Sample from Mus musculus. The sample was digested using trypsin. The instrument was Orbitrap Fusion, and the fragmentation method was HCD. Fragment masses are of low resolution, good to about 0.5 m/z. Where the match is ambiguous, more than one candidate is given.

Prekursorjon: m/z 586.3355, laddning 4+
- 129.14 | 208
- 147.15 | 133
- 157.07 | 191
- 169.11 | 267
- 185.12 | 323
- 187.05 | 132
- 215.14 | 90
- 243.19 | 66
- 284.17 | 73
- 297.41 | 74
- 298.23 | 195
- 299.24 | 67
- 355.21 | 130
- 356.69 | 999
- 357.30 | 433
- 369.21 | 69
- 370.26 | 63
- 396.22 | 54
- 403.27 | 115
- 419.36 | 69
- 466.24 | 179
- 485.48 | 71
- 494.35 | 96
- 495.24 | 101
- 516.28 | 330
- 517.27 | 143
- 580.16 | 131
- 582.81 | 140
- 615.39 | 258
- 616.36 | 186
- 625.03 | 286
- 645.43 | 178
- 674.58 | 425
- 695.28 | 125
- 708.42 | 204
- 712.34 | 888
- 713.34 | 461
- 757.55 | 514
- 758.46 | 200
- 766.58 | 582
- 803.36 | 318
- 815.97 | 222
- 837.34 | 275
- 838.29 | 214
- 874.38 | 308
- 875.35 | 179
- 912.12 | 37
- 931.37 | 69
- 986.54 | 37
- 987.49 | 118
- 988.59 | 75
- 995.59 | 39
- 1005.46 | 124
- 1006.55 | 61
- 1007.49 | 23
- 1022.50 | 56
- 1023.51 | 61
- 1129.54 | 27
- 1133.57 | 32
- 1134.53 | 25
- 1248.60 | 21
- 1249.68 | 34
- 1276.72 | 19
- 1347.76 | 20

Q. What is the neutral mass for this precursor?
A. Take the m/z, subtract 1.00728, multiply what remains by 4, and you get 2341.313 Da.

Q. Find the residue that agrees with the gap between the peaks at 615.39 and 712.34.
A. The observed gap, 96.95, agrees with the residue mass of proline (P), 97.05.

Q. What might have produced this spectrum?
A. VVRPQGAEPAKDVPSVPVLNAAK
Estimated confidence: 99%

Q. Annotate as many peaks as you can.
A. y(1)-H2O (129.14) | y(1) (147.15) | b(3) (355.21) | y(7)^2+ (356.69) | y(4) (403.27) | b(8)^2+ (419.36) | y(5) (516.28) | y(5) 13C (517.27) | y(6) (615.39) | b(12)^2+ (625.03) | b(13)^2+ (674.58) | b(7) (708.42) | y(7) (712.34) | y(7) 13C (713.34) | b(15)-H2O^2+ (757.55) | b(15)^2+ (766.58) | b(16)^2+ (815.97) | b(8) (837.34) | b(10)-H2O (987.49) | y(10) (995.59) | b(10) (1005.46) | b(10) 13C (1006.55) | b(11) (1133.57) | b(11) 13C (1134.53) | b(12) (1248.60) | b(13) (1347.76)

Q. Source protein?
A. Calmodulin-regulated spectrin-associated protein 2 (Camsap2, Q8C1B1), residues 335 to 357.